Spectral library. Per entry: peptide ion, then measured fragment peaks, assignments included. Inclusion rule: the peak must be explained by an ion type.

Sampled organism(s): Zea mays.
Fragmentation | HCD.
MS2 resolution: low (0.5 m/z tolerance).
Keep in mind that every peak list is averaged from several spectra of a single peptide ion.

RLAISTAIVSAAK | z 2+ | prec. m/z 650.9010
376.30[45](y4+) 713.54[88](b7+) 714.55[25](b7+ 13C)
798.62[24](a8+) 826.61[100](b8+) 827.62[33](b8+ 13C)
925.70[44](b9+) 926.68[16](b9+ 13C) 994.69[19](b10-H2O+)
1012.72[26](b10+) 1083.74[43](b11+) 1084.75[19](b11+ 13C)
1126.76[28](y12-H2O+ or a12+) 1154.76[52](b12+) 1155.77[26](b12+ 13C)
Estimated confidence: 99%